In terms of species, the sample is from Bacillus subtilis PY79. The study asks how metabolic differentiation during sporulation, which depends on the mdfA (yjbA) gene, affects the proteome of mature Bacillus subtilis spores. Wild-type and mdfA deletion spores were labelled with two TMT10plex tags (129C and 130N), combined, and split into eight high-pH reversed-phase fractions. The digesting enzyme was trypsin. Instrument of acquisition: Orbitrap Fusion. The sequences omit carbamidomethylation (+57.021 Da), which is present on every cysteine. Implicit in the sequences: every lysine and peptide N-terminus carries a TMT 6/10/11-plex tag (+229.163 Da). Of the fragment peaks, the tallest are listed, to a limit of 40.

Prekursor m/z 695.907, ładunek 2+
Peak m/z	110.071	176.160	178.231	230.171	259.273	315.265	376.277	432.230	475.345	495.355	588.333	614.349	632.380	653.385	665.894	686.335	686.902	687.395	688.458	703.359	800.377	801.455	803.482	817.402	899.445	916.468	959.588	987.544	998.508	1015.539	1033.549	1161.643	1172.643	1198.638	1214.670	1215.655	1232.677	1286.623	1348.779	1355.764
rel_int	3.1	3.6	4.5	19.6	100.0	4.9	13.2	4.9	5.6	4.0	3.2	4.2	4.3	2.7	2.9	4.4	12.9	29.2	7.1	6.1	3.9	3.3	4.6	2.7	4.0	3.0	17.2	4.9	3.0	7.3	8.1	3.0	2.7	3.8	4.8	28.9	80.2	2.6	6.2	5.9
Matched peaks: 230.17 is tag ion; 376.28 is y1; 432.23 is b2; 475.35 is y2; 588.33 is b3; 686.34 is b4-NH3; 686.90 is prec-H2O++; 687.40 is prec-NH3++; 688.46 is y4; 703.36 is b4; 800.38 is b5-NH3; 803.48 is y5; 817.40 is b5; 899.45 is b6-NH3; 916.47 is b6; 959.59 is y6; 987.54 is a7; 998.51 is b7-NH3; 1015.54 is b7
Likeliest peptide: SDRDNVVK
Certainty: 0.99
Intensity explained: 36% | Bond coverage: 6 of 7 | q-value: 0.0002 | Neutral mass: 1389.799 Da | Stretches of unproven order: S1-D2